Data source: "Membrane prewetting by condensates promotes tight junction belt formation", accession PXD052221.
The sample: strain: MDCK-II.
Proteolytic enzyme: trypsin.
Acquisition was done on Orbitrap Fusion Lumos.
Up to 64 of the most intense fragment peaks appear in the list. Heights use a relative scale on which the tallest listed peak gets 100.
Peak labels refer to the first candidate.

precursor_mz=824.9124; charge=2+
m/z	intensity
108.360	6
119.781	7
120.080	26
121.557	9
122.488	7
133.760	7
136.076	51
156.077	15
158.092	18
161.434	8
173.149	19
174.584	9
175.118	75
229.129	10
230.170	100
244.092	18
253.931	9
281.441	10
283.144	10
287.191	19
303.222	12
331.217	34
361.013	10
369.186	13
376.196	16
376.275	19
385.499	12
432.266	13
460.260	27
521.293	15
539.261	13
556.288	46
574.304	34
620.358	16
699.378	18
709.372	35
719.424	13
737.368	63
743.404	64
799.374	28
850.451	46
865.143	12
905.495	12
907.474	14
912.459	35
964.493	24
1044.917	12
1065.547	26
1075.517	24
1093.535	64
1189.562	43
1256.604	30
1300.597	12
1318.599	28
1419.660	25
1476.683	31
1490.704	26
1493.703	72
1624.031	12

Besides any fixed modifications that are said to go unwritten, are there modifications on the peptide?
The answer is yes: a TMT 6/10/11-plex tag on the N-terminus.

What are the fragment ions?
| m/z | ion |
|---|---|
| 120.08 | immonium F |
| 136.08 | immonium Y |
| 158.09 | y(1)-NH3+ |
| 175.12 | y(1)+ |
| 229.13 | y(2)-NH3+ |
| 230.17 | tag ion |
| 244.09 | internal-EN |
| 303.22 | a(1)+ |
| 331.22 | b(1)+ |
| 376.20 | y(3)-NH3+ |
| 432.27 | a(2)+ |
| 460.26 | b(2)+ |
| 539.26 | y(4)-NH3+ |
| 556.29 | y(4)+ |
| 574.30 | b(3)+ |
| 709.37 | a(4)+ |
| 737.37 | b(4)+ |
| 799.37 | y(7)+ |
| 850.45 | b(5)+ |
| 907.47 | b(6)+ |
| 912.46 | y(8)+ |
| 964.49 | b(7)+ |
| 1065.55 | a(8)+ |
| 1075.52 | y(9)+ |
| 1093.54 | b(8)+ |
| 1189.56 | y(10)+ |
| 1256.60 | b(9)+ |
| 1300.60 | y(11)-H2O+ |
| 1318.60 | y(11)+ |

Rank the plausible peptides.
- [TMT6plex]-TENYLGGEYFAR: 0.99